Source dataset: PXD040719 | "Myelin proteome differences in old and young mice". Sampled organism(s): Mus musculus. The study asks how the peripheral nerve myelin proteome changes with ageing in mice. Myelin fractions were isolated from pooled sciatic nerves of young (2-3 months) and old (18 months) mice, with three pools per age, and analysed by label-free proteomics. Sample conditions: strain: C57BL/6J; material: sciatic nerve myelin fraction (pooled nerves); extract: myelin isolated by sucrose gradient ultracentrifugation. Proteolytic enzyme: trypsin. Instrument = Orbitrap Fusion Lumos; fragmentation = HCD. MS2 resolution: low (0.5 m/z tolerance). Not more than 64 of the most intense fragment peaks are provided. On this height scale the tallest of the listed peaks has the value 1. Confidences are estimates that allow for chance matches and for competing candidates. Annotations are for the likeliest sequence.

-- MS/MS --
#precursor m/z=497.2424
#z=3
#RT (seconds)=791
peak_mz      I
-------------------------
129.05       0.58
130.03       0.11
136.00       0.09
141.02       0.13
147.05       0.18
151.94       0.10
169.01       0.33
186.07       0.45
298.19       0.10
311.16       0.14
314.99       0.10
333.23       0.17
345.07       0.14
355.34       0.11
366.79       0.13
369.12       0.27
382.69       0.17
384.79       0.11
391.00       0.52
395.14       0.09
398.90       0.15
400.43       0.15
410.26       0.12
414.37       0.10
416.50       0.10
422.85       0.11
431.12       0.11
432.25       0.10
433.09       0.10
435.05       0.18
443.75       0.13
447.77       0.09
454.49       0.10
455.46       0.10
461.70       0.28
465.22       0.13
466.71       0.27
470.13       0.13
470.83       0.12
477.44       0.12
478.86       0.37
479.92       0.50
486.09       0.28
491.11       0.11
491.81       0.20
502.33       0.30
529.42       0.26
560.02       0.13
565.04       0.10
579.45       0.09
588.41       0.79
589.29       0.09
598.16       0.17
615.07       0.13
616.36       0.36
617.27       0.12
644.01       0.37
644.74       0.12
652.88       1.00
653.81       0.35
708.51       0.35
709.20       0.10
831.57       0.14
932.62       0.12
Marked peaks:
  147.05 y1
  333.23 y3
  432.25 y4
  529.42 y5
  616.36 y6
  831.57 y8
  416.50 y8^2
  932.62 y9
  466.71 y9^2
  502.33 y10^2
  560.02 y11^2
  588.41 y12^2
  652.88 y13^2
  186.07 b2
  129.05 y1-H2O
  470.13 b5-NH3
  579.45 b12^2 or y12-H2O^2
  617.27 y6+i
Proposed peptide: GQEGDATSKSPVGEK
Probability: 99%
Elemental formula: C60H100N18O26 | Theoretical neutral mass: 1488.7056 Da | Mass error: -0.2 ppm | Cleavages seen: 11 of 14 | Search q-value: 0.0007